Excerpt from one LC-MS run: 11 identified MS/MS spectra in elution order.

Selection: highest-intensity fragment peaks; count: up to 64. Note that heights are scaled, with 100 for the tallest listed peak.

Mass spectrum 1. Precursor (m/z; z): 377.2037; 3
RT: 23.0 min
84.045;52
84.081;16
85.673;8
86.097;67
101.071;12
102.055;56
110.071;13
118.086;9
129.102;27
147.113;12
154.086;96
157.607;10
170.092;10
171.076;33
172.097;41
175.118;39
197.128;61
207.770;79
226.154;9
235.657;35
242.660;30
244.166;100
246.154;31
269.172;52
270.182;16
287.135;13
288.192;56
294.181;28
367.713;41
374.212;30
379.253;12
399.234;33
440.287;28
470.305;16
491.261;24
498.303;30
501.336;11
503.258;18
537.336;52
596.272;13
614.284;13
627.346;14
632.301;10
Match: LREVEEQAR
Chance of being right: 99%
Other candidates: none
Share of listed intensity explained: 31%
Protein match: 6-deoxyerythronolide-B synthase (RAM_03170, A0A9R0NR77)
Taxon: Amycolatopsis mediterranei
Measured neutral mass: 1128.589 Da
Assignments: immonium L/I at 86.097 | immonium E at 102.055 | immonium E-H2O at 84.045 | y1 at 175.118 | b3 at 399.234 | y2 at 246.154 | b4 at 498.303 | y3 at 374.212 | y4 at 503.258 | a4 at 470.305 | b5 at 627.346 | y5-H2O at 614.284 | immonium Q at 101.071 | y5 at 632.301

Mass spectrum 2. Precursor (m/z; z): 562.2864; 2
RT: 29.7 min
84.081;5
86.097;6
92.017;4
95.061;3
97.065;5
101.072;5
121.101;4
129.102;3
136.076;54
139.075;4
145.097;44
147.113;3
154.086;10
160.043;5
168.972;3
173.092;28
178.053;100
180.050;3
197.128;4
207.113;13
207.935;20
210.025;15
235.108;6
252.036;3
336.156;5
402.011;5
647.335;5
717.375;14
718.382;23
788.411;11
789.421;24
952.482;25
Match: TAYAAEQLEK
Chance of being right: 90%
Other candidates: none
Share of listed intensity explained: 39%
Protein match: Protein translocase subunit SecA (secA, A0A9R0NSB5)
Taxon: Amycolatopsis mediterranei
Measured neutral mass: 1122.558 Da
Assignments: immonium Y at 136.076 | a2 at 145.097 | b2 at 173.092 | y6 at 717.375 | y7 at 788.411 | immonium L/I at 86.097 | immonium Q at 101.072 | b3 at 336.156 | immonium K-NH3 at 84.081 | y1-H2O at 129.102 | y1 at 147.113

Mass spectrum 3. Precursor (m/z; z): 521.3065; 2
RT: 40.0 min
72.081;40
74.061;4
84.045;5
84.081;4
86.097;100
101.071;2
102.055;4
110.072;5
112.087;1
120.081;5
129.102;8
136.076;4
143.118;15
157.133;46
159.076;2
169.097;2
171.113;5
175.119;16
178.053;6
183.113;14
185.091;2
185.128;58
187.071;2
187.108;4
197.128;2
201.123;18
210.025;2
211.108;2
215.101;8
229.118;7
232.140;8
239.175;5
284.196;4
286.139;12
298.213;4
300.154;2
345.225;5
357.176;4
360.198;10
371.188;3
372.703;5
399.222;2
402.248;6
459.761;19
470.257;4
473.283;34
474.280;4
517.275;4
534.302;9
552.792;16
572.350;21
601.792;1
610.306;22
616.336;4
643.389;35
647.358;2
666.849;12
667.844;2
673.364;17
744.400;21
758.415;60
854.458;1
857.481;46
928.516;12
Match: LAVDAVLQGR
Chance of being right: 99%
Other candidates: none
Share of listed intensity explained: 69%
Protein match: NAD kinase (nadK, A0A9R0NYQ0)
Taxon: Amycolatopsis mediterranei
Measured neutral mass: 1040.598 Da
Assignments: immonium L/I at 86.097 | y7 at 758.415 | b2 at 185.128 | y8 at 857.481 | a2 at 157.133 | immonium V at 72.081 | y6 at 643.389 | y4 at 473.283 | y5 at 572.350 | y1 at 175.119 | internal AV-CO at 143.118 | internal AVD at 286.139 | y9 at 928.516 | y3 at 360.198 | internal VD at 215.101 | y2 at 232.140 | immonium Q-NH3 at 84.045 | internal AV at 171.113 | b5 at 470.257 | internal AVDA at 357.176 | b3 at 284.196 | internal VD-CO at 187.108 | b4 at 399.222 | immonium Q at 101.071 | internal DA at 187.071 | internal DA-CO at 159.076 | immonium R-NH3 at 112.087

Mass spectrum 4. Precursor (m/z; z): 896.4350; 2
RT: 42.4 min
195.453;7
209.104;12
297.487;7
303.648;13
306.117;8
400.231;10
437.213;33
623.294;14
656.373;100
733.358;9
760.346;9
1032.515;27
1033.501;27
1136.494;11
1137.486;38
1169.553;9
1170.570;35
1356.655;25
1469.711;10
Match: HADIWHGFGDPEVVGR
Chance of being right: 90%
Other candidates: none
Share of listed intensity explained: 55%
Protein match: Luciferase-like domain-containing protein (RAM_11815, A0A9R0NUG8)
Taxon: Amycolatopsis mediterranei
Measured neutral mass: 1790.855 Da
Assignments: y6 at 656.373 | b4 at 437.213 | y10 at 1032.515 | b5 at 623.294 | b2 at 209.104 | b10 at 1136.494 | y11 at 1169.553 | b6 at 760.346 | b3-H2O at 306.117

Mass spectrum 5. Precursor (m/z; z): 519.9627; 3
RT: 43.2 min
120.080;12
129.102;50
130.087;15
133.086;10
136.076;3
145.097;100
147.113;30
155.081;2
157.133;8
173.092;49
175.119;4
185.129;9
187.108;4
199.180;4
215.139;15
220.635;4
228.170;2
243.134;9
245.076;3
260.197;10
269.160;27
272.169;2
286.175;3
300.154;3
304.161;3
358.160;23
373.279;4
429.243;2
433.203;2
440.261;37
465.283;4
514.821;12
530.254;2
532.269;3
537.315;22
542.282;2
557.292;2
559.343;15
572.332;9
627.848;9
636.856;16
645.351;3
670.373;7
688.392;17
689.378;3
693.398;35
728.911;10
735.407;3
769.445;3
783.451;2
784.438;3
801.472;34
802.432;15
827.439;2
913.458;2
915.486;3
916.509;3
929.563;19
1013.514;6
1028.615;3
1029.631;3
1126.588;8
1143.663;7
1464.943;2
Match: TALEDVKLEGELIK
Chance of being right: 99%
Other candidates: none
Share of listed intensity explained: 72%
Protein match: Cytochrome P450 (RAM_03150, A0A9R0NR61)
Taxon: Amycolatopsis mediterranei
Measured neutral mass: 1556.866 Da
Assignments: a2 at 145.097 | y1-H2O at 129.102 | b2 at 173.092 | y12 2+ at 693.398 | y7 at 801.472 | y1 at 147.113 | internal LED at 358.160 | y8 at 929.563 | y6 at 688.392 | y11 2+ at 636.856 | y1-NH3 at 130.087 | internal LE-CO at 215.139 | y5 at 559.343 | y9 2+ at 514.821 | y2 at 260.197 | y13 2+ at 728.911 | y10 2+ at 572.332 | internal LE at 243.134 | y11-H2O 2+ at 627.848 | internal AL at 185.129 | internal AL-CO at 157.133 | y6-H2O at 670.373 | y10 at 1143.663 | y8 2+ at 465.283 | y3 at 373.279 | b3 at 286.175 | internal ED at 245.076 | y7-NH3 at 784.438 | internal LEG at 300.154 | internal VK at 228.170 | b5 at 530.254 | y7-H2O at 783.451 | b2-H2O at 155.081

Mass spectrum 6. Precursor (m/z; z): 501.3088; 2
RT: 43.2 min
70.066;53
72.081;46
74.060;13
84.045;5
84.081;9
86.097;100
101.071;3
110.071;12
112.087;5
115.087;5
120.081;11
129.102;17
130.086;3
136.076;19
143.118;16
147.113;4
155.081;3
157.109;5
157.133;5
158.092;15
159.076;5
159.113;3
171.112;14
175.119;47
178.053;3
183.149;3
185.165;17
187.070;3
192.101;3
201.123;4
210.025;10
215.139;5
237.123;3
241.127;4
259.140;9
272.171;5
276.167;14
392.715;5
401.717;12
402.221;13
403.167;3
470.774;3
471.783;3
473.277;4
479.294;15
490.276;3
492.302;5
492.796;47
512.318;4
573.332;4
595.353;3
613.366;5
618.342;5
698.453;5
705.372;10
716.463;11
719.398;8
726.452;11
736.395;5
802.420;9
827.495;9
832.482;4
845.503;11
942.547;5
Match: REILTLTR
Chance of being right: 99%
Other candidates: none
Share of listed intensity explained: 46%
Protein match: Small ribosomal subunit protein uS2 (rpsB, A0A9R0NTT9)
Taxon: Amycolatopsis mediterranei
Measured neutral mass: 1000.603 Da
Assignments: immonium L/I at 86.097 | y1 at 175.119 | prec-NH3 2+ at 492.796 | y1-NH3 at 158.092 | y2 at 276.167 | immonium T at 74.060 | y7 at 845.503 | b6 at 726.452 | y6 at 716.463 | b7 at 827.495 | y2-NH3 at 259.140 | internal LT at 215.139 | b5 at 613.366 | y6-H2O at 698.453 | prec-H2O 2+ at 492.302 | immonium E-H2O at 84.045 | y1-H2O at 157.109 | immonium R-NH3 at 112.087 | y4-NH3 at 473.277 | b4 at 512.318 | b5-H2O at 595.353

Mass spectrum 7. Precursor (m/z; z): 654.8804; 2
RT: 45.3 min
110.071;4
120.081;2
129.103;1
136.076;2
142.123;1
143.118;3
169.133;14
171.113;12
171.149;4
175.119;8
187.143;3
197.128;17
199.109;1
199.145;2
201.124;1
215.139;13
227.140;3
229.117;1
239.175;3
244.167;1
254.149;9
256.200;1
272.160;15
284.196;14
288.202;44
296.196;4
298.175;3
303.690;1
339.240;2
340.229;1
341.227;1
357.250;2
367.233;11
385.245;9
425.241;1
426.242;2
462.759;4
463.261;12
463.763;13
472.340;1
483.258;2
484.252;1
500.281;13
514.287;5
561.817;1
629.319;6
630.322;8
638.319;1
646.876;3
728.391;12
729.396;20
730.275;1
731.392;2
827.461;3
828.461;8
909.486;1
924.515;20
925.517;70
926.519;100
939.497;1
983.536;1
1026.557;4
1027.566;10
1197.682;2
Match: LGLTPVVEPDLR
Chance of being right: 99%
Other candidates: none
Share of listed intensity explained: 36%
Protein match: Phosphoglycerate mutase (RAM_31260, A0A9R0P1P7)
Taxon: Amycolatopsis mediterranei
Measured neutral mass: 1307.746 Da
Assignments: y2 at 288.202 | y8 at 924.515 | internal GLT at 272.160 | b3 at 284.196 | y4 at 500.281 | b2 at 171.113 | y6 at 728.391 | b4-H2O at 367.233 | b4 at 385.245 | internal GLT-H2O at 254.149 | y1 at 175.119 | y5 at 629.319 | internal PVV at 296.196 | y8 2+ at 462.759 | a2 at 143.118 | y7 at 827.461 | internal TPV at 298.175 | a4 at 357.250 | y4-NH3 at 483.258 | internal PVVE at 425.241 | a3 at 256.200

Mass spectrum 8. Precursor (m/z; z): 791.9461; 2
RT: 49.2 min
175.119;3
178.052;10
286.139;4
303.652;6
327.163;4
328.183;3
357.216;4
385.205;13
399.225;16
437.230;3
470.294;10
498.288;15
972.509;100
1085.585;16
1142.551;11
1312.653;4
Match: LGLDVLPTGGAAELTR
Chance of being right: 90%
Other candidates: none
Share of listed intensity explained: 80%
Protein match: Citramalate synthase (RAM_08620, A0A9R0U727)
Taxon: Amycolatopsis mediterranei
Measured neutral mass: 1581.878 Da
Assignments: y10 at 972.509 | y11 at 1085.585 | b4 at 399.225 | b5 at 498.288 | internal GLDV at 385.205 | a5 at 470.294 | internal GLD at 286.139 | y1 at 175.119

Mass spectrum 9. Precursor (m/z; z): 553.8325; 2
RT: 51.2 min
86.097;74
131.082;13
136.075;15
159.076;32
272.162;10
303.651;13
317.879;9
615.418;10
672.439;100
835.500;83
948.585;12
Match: SALYGLLTLR
Chance of being right: 90%
Other candidates: none
Share of listed intensity explained: 94%
Protein match: Uncharacterized protein (RAM_44090, A0A9R0P6T3)
Taxon: Amycolatopsis mediterranei
Measured neutral mass: 1105.650 Da
Assignments: y6 at 672.439 | y7 at 835.500 | immonium L/I at 86.097 | b2 at 159.076 | immonium Y at 136.075 | a2 at 131.082 | y8 at 948.585 | b3 at 272.162 | y5 at 615.418

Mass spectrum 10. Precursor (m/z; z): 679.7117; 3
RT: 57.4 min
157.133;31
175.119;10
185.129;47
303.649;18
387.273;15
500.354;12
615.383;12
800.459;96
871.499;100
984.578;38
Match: ALVSFAGPYFLAGQDLLVR
Chance of being right: 90%
Other candidates: none
Share of listed intensity explained: 95%
Protein match: ABC transporter substrate-binding protein (RAM_12015, A0A9R0NUI9)
Taxon: Amycolatopsis mediterranei
Measured neutral mass: 2036.113 Da
Assignments: y8 at 871.499 | y7 at 800.459 | b2 at 185.129 | y9 at 984.578 | a2 at 157.133 | y3 at 387.273 | y5 at 615.383 | y4 at 500.354 | y1 at 175.119

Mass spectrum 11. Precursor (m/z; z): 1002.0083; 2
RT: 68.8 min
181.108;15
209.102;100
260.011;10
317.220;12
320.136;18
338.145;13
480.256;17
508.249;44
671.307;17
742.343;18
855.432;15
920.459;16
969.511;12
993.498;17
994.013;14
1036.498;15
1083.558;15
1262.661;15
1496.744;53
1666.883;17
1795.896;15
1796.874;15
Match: HAEGIYALLDLNSSSDAVK
Chance of being right: 90%
Other candidates: none
Share of listed intensity explained: 66%
Protein match: Small ribosomal subunit protein bS6 (rpsF, A0A9R0UG69)
Taxon: Amycolatopsis mediterranei
Measured neutral mass: 2002.002 Da
Assignments: b2 at 209.102 | b5 at 508.249 | b7 at 742.343 | b3-H2O at 320.136 | a5 at 480.256 | prec-NH3 2+ at 993.498 | b6 at 671.307 | y9 at 920.459 | a2 at 181.108 | b8 at 855.432 | b10 at 1083.558 | b3 at 338.145 | y3 at 317.220

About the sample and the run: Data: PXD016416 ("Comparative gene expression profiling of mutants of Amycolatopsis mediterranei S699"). Species: Amycolatopsis mediterranei S699. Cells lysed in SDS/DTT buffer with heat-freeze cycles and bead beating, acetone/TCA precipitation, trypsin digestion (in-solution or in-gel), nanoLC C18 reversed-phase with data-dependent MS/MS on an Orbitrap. The sample: material: cells. Peptides were produced with trypsin as the protease. The data come from Q Exactive.